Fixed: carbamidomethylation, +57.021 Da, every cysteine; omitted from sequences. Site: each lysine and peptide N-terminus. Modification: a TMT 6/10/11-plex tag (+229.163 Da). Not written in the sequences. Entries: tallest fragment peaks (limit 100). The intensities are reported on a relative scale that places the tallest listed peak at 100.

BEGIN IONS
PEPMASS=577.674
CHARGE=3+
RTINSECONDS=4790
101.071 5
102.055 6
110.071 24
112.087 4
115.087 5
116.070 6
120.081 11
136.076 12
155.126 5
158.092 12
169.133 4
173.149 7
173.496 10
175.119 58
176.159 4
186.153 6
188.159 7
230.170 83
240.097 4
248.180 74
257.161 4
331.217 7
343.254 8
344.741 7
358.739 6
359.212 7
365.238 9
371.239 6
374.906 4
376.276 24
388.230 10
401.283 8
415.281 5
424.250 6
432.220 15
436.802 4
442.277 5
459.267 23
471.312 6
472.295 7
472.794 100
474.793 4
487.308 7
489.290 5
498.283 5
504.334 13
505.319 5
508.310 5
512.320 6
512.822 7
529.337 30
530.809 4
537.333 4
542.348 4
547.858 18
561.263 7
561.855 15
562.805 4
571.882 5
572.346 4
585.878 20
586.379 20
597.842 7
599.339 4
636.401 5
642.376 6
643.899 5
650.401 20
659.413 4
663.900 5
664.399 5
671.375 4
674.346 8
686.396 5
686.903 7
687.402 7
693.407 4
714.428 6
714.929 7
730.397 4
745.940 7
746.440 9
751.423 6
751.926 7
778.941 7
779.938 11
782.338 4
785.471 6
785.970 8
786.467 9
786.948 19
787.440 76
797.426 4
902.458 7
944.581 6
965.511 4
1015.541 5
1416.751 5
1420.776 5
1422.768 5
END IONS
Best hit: EKLDILEQER
Confidence: secure, 99%
Could also be: none
Modifications: only the fixed ones
Chemical formula: C70[13C]8H133N17[15N]2O24
Explained intensity: 41%
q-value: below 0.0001
Measured neutral mass: 1730.000 Da
Identified fragments:
imm. Q 101.071
imm. E 102.055
imm. R-NH3 112.087
y1-NH3 158.092
y1 175.119
tag ion 230.170
a1 331.217
b2²⁺ 358.739
b1 359.212
b3²⁺ 415.281
y3 432.220
b4²⁺ 472.794
b5²⁺ 529.337
y4 561.263
b6²⁺ 585.878
int(KLD) 586.379
b7²⁺ 650.401
y5 674.346
y9²⁺ 686.903
y9²⁺+i 687.402
b8²⁺ 714.428
b8²⁺+i 714.929
y7 902.458
b4 944.581
y8 1015.541

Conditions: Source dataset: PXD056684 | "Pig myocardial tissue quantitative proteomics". Source organism: Sus scrofa domesticus. Sample conditions: strain: Large White; material: myocardial tissue. enzyme=trypsin. Instrument = Orbitrap Fusion; fragmentation = HCD.